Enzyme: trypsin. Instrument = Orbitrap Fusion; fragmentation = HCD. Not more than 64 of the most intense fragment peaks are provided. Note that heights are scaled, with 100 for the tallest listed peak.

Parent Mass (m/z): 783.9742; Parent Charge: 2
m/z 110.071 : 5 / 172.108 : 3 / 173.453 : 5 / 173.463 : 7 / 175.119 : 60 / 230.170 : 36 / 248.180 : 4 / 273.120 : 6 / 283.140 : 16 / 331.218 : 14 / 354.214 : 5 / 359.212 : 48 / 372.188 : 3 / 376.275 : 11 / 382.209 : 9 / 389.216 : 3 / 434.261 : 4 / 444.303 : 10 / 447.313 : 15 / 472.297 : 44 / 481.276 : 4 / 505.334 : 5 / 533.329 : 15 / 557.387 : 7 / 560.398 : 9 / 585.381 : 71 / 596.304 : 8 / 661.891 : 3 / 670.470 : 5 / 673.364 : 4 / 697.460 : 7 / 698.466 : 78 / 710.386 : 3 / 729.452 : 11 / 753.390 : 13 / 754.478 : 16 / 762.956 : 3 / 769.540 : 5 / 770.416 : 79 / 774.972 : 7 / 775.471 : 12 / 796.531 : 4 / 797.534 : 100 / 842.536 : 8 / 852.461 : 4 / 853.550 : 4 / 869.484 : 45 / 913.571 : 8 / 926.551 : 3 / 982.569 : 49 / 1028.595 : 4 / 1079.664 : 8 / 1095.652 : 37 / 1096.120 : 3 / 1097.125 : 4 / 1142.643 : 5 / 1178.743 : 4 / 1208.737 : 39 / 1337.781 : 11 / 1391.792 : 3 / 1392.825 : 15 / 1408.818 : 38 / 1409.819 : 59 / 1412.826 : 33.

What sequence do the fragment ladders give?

Since the precursor at m/z 783.9742 has charge 2+, its neutral mass is 1565.934 Da.

Stepping through the y ions from the C-terminus, beginning from water plus a proton (19.018):
y1 175.119: +156.101 = R
y3 389.216: +214.097 = a gap that may be D + V (this step gives no order)
y? 673.364: +284.148 = a gap that may be Q + R (this step gives no order)
y? 770.416: +97.052 = P
y? 869.484: +99.068 = V
y? 982.569: +113.085 = L/I
y? 1095.652: +113.083 = L/I
y? 1208.737: +113.085 = L/I
What is left from the last y ion to MH+: 358.20 = E with the terminal +229.16

b-ion series, N-terminus onward, starting at 1.007 (a proton):
b1 359.212: +358.205 = E with the terminal +229.16
b2 472.297: +113.085 = L/I
b3 585.381: +113.084 = L/I
b4 698.466: +113.085 = L/I
b5 797.534: +99.068 = V
b? 1079.664: +282.130 = unidentified residues
b? 1178.743: +99.079 = V
b? 1392.825: +214.082 = a gap that may be D + V (this step gives no order)
Remainder from the last b ion to MH+ minus water: 156.11 = R

Joining the ladders at b 1079.664 and y 673.364: 185.08 = a gap that may be A + N, or G + Q (this step gives no order)

Putting the steps together: [TMT6plex]-ELLLVP<gap 185.08>V<gap 214.082>R. This is not a full sequence. L = Leu or Ile.

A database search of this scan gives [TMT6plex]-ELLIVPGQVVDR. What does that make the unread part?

185.08 Da is GQ, whose residues add up to 185.080.
214.082 Da is VD, whose residues add up to 214.095.
The whole peptide comes to 1565.934 Da, against 1565.934 measured.

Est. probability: 0.99
Fragment matches:
* 797.534 = b_5
* 770.416 = y_7
* 698.466 = b_4
* 585.381 = b_3
* 175.119 = y_1
* 982.569 = y_9
* 359.212 = b_1
* 869.484 = y_8
* 472.297 = b_2
* 1208.737 = y_11
* 1095.652 = y_10
* 230.170 = whole tag
* 283.140 = internal-PGQ
* 1392.825 = b_11
* 331.218 = a_1
* 753.390 = y_7-NH3
* 775.471 = precursor-H2O++ isotope
* 444.303 = a_2
* 382.209 = internal-VPGQ
* 596.304 = internal-PGQVVD
* 1079.664 = b_8
* 557.387 = a_3
* 774.972 = precursor-H2O++
* 273.120 = y_2-NH3
* 769.540 = a_5
* 670.470 = a_4
* 673.364 = y_6
* 481.276 = internal-PGQVV
* 852.461 = y_8-NH3
* 1178.743 = b_9
* 372.188 = y_3-NH3
* 389.216 = y_3
Looks chimeric with: [TMT6plex]-FGVPVIADGGIQNVGHIAK[TMT6plex] [z=3] - y_1 376.275, b_2 434.261, y_2 447.313, b_3 533.329, y_3 560.398, y_4 697.460, b_5 729.452, y_5 754.478, b_6 842.536, y_6 853.550, b_7 913.571, b_8 1028.595, b_10 1142.643